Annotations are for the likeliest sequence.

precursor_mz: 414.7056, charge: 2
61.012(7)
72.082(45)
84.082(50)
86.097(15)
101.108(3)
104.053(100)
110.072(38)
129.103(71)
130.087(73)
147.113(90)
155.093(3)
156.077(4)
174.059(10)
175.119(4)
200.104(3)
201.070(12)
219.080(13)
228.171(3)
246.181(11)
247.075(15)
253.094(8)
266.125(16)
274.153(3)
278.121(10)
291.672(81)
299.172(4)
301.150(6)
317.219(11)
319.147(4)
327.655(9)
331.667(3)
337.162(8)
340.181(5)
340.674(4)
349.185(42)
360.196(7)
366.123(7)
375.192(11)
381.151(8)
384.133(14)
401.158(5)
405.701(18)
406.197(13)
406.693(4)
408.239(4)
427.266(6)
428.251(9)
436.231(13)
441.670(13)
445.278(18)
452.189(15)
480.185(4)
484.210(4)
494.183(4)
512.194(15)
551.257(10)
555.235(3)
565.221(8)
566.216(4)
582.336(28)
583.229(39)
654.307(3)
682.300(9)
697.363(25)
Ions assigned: V immonium (72.082), K-NH3 immonium (84.082), K immonium (101.108), M immonium (104.053), H immonium (110.072), y1-H2O (129.103), y1-NH3 (130.087), y1 (147.113), internal QA (200.104), a2 (219.080), y2-H2O (228.171), y2 (246.181), b2 (247.075), internal DH (253.094), internal HQ (266.125), y5^2 (291.672), internal QAV (299.172), y3 (317.219), internal HQA (337.162), y6-H2O^2 (340.181), y6-NH3^2 (340.674), y6^2 (349.185), b3-H2O (366.123), internal DHQ (381.151), b3 (384.133), precursor-H2O^2 (405.701), precursor-NH3^2 (406.197), y4-H2O (427.266), y4-NH3 (428.251), internal HQAV (436.231), y4 (445.278), internal DHQA (452.189), b4-H2O (494.183), b4 (512.194), a5 (555.235), b5-H2O (565.221), y5 (582.336), b5 (583.229), a6 (654.307), b6 (682.300), y6 (697.363)
Leading candidate: MDHQAVK (99%)
Chemical formula: C34H57N11O11S
Monoisotopic mass: 827.3960 Da
Mass error: +0.8 ppm
Share of listed intensity explained: 86%
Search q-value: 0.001
From protein: 5'-3' exoribonuclease 1 (XRN1, P22147)
Position in protein: 974-980
Observed mass: 827.397 Da
Residues the ladder does not order: none

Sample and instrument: Source species: Saccharomyces cerevisiae. Digestion of the proteins employed trypsin. Peptides were fragmented with HCD and the spectra were recorded on Q Exactive.